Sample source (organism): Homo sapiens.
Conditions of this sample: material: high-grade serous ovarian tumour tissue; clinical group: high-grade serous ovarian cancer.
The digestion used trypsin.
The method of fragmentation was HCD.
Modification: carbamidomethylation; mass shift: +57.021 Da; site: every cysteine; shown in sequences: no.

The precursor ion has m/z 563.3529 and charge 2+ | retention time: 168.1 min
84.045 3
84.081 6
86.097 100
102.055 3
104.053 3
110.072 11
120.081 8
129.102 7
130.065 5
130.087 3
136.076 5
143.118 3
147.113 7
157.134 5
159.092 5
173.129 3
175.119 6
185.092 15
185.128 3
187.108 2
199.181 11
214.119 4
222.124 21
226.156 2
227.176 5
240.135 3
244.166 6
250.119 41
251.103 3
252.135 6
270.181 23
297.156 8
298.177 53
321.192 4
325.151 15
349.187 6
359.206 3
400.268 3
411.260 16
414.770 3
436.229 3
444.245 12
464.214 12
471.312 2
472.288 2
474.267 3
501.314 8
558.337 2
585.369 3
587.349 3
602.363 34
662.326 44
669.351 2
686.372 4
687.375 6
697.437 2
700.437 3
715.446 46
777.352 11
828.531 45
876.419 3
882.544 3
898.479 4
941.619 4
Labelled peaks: 84.081 -> K-NH3 immonium; 86.097 -> L/I immonium; 129.102 -> y(1)-H2O; 130.087 -> y(1)-NH3; 147.113 -> y(1); 157.134 -> internal AI-CO; 185.092 -> b(2); 185.128 -> internal AI; 199.181 -> internal IL-CO; 226.156 -> y(2)-H2O; 227.176 -> internal IL; 244.166 -> y(2); 270.181 -> a(3); 298.177 -> b(3); 359.206 -> internal TTR; 400.268 -> y(3); 411.260 -> b(4); 414.770 -> y(7)++; 471.312 -> y(8)++; 472.288 -> internal LTTR; 501.314 -> y(4); 602.363 -> y(5); 697.437 -> y(6)-H2O; 715.446 -> y(6); 828.531 -> y(7); 882.544 -> b(8); 941.619 -> y(8)
Likeliest peptide: (ac)-AAILLTTRPK, 99%
Modified residues: acetylation on the N-terminus
Chemical formula: C51H92N14O14
Calculated mass: 1124.6917 Da
Bonds covered: 8 of 9
Species: Homo sapiens
Order not shown by the fragments: A1-A2